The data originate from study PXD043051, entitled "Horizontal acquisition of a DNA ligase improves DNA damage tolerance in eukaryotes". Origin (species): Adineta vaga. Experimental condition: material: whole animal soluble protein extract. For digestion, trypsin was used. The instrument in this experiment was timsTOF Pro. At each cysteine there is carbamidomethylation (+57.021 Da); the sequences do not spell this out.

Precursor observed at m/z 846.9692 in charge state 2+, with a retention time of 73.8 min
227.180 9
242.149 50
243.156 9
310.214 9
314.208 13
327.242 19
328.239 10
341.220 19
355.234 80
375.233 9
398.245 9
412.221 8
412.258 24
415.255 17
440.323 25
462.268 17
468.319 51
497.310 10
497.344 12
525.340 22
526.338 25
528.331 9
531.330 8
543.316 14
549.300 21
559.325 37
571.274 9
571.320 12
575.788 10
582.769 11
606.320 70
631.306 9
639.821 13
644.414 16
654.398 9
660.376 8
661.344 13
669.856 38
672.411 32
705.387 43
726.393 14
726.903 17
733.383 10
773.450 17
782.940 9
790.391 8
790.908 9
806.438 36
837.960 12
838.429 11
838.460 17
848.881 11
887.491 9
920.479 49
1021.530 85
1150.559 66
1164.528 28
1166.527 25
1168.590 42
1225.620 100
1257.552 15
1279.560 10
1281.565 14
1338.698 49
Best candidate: GALILGFTNTVGSSISR
Certainty: 0.99
Modified residues: none
Calculated mass: 1691.9206 Da
Mass error: +1.9 ppm
Share of listed intensity explained: 64%
Bonds covered: 13 of 16
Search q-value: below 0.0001
Observed mass: 1691.924 Da
Order not fixed by the main ion series: G1-A2, I15-R17
Fragment assignments:
242.149 b3
355.234 b4
375.233 y3
440.323 a5
462.268 y4
468.319 b5
497.344 a6
525.340 b6
549.300 y5
575.788 y11-H2O 2+
606.320 y6
644.414 a7
654.398 b7-H2O
661.344 y13-NH3 2+
669.856 y13 2+
672.411 b7
705.387 y7
726.393 y14 2+
773.450 b8
782.940 y15 2+
806.438 y8
837.960 prec-H2O 2+
838.460 prec-NH3 2+
887.491 b9
920.479 y9
1021.530 y10
1168.590 y11
1225.620 y12
1338.698 y13